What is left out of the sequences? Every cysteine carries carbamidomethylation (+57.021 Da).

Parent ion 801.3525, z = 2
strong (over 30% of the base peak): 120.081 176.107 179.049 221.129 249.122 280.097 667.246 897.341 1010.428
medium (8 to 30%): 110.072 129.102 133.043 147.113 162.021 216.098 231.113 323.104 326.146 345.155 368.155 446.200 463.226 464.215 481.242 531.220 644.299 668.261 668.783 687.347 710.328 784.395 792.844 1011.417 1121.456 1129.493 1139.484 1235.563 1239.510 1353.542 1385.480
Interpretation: FTNTQITEHYSTC 99%
Modified residues: only the fixed ones | Calculated monoisotopic mass: 1600.6828 Da | Precursor mass error: +4.8 ppm | Bonds covered: 9 of 12 | Source protein: Condensin complex subunit 2 (NCAPH, Q15003) | Position in protein: 102-114 | Species: Homo sapiens | Order taken from the database: F1-T2, T7-E8, H9-Y10
Fragment ions:
110.072 imm(H)
120.081 imm(F)
133.043 imm(C(cam))
179.049 y1
216.098 int. TN
221.129 a2
231.113 b2-18
249.122 b2
280.097 y2
345.155 b3-18
368.155 int. TEH
446.200 b4-18
464.215 b4
481.242 int. ITEH
531.220 int. TEHY
667.246 y5
668.783 y11-17^2
687.347 b6-18
792.844 prec-17^2
897.341 y7
1010.428 y8
1121.456 y9-17
1235.563 b10
1239.510 y10

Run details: The specimen is from Homo sapiens. For these spectra the fragmentation method was HCD.